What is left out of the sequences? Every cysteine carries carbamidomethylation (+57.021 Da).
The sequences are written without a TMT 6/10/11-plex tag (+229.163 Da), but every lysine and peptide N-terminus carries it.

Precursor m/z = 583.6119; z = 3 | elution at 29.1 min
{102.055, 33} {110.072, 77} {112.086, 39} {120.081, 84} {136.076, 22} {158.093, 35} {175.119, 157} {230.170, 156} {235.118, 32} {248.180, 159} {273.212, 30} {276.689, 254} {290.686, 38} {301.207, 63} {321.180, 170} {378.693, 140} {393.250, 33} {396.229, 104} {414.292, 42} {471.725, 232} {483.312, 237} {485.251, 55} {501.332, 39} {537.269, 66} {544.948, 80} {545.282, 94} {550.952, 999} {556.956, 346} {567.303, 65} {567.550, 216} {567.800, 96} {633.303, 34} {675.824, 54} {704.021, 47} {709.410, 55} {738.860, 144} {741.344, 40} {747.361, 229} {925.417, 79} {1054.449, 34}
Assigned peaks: y1 +R (175.12), y3 +FY (485.25), y4²⁺ +R (321.18), y5²⁺ +D (378.69), y7²⁺ +GE (471.73), b1 +A (301.21), b2 +I (414.29), y1-NH3 (158.09), y7-NH3 (925.42), y8-NH3 (1054.45), y11-H3PO4²⁺ (675.82), b3-H3PO4 (483.31), b5-H3PO4 (709.41), a1 (273.21), precursor-H3PO4³⁺ (550.95), Imm-E (102.06), Imm-R-NH3 (112.09), Imm-F (120.08), Imm-Y (136.08), cleaved tag (230.17)
First choice: AIS(+79.97)PEGEDRFYR, probability 0.99
PTMs: phosphorylation on S3; Molecular formula: C71[13C]4H115N19[15N]O26P; Calculated mass: 1747.8134 Da; Precursor error: +0.3 ppm; Matched intensity: 55%; Bonds covered: 7 of 11; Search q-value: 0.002; Protein: Rho GTPase-activating protein 32 (ARHGAP32, A7KAX9); Organism: Homo sapiens

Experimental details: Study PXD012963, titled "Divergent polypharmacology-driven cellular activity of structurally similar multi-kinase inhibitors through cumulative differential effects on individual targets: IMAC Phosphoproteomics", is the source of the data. The sample originates from Homo sapiens. Sample conditions: strain: NCI-H1155; material: cells; health: lung cancer cell line; dose: 1 µM; time: 3 h; extract: IMAC phosphopeptide enrichment; tmt channels: DMSO vehicle, foretinib, cabozantinib (duplicates each). Proteins were proteolysed with trypsin. The instrument in this experiment was Q Exactive.